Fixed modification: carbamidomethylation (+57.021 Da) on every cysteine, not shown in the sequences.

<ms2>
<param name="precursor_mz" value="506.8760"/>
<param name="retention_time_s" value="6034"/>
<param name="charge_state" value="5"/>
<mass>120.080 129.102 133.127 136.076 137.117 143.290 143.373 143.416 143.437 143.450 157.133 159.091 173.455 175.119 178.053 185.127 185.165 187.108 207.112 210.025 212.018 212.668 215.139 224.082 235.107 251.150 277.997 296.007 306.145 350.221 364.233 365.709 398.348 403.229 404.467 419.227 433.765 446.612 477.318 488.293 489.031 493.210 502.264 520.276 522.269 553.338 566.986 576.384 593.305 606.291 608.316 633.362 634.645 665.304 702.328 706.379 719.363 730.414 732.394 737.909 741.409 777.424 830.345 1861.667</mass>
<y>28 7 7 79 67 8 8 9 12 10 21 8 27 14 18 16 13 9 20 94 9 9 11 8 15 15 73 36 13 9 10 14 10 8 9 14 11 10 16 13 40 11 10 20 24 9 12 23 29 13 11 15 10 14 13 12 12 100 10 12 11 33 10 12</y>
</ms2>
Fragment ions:
730.414 → y6
136.076 → immonium Y
120.080 → immonium F
520.276 → y4
185.127 → y1
633.362 → y5
365.709 → y6^2+
419.227 → y3
433.765 → y7^2+
502.264 → y4-18
Best match: YK(+8.01)DGTELELK(+8.01)ENDIK(+8.01)PLTSFR(+10.01) (prob. 90%)
Modifications: a heavy SILAC label on K2, a heavy SILAC label on K10, a heavy SILAC label on K15 and a heavy SILAC label on R21 | Calculated mass: 2529.3416 Da | Backbone bonds with an ion: 6 of 20 | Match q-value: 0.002 | Protein match: Delta(14)-sterol reductase LBR (LBR, Q14739) | Location: 41-61 | Taxon: Homo sapiens | Neutral mass: 2529.344 Da

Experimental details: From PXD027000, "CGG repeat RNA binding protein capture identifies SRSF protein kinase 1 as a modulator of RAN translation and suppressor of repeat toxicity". This one is from Homo sapiens. Triplex SILAC HEK293T, PP7-tagged RNA baits captured with PCP-3xFLAG on M2 FLAG beads; on-bead DTT reduction and trypsin digestion; 50 cm PepMap C18 nano-LC, 180 min gradient; Orbitrap Fusion. Sample details: strain: HEK293T; material: cells; extract: FLAG pull-down of PP7-tagged RNA. Peptides were generated by digestion with trypsin. Spectra were acquired by HCD fragmentation; the instrument was Orbitrap Fusion.